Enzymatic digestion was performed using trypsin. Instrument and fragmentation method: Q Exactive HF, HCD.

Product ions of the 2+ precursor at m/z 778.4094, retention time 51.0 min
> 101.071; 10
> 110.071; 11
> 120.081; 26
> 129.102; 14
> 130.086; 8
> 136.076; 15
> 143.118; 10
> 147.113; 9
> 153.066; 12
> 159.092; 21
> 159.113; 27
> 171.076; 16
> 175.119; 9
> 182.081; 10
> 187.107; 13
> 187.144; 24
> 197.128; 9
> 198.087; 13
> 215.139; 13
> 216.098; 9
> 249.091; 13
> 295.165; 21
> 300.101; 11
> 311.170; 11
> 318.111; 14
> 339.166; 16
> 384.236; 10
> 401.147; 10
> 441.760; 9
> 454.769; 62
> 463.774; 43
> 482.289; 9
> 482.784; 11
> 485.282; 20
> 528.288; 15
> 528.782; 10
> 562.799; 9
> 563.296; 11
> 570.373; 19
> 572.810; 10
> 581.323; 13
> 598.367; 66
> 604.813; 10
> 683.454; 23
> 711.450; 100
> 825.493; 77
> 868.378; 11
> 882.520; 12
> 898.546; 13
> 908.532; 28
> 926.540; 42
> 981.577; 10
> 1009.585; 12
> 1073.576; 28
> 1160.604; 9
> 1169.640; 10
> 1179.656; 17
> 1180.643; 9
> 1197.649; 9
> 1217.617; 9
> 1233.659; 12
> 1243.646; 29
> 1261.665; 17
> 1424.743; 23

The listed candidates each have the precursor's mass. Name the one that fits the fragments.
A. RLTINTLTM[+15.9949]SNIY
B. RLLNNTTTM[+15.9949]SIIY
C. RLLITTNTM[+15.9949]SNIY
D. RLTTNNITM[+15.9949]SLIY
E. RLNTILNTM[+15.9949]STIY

Choice E (RLNTILNTM[+15.9949]STIY). How many b and y ions does each candidate match? 4 for A, 3 for B, 3 for C, 3 for D and 12 for E.

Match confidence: 0.99
Ion assignments: 182.081 -> y1 | 295.165 -> y2 | 384.236 -> b3 | 485.282 -> b4 | 598.367 -> b5 | 711.450 -> b6 | 825.493 -> b7 | 926.540 -> b8 | 463.774 -> b8 2+ | 1073.576 -> b9 | 1160.604 -> b10 | 1261.665 -> b11 | 908.532 -> b8-H2O | 454.769 -> b8-H2O 2+ | 1009.585 -> b9-CH4SO | 528.288 -> b9-H2O 2+ | 528.782 -> b9-NH3 2+ | 1243.646 -> b11-H2O | 570.373 -> a5 | 683.454 -> a6 | 898.546 -> a8 | 1233.659 -> a11 | 187.144 -> int(TI-CO) | 197.128 -> int(TI-H2O) | 198.087 -> int(NT-H2O) | 215.139 -> int(TI) | 216.098 -> int(NT) | 249.091 -> int(TM[+15.9949]) | 136.076 -> immonium Y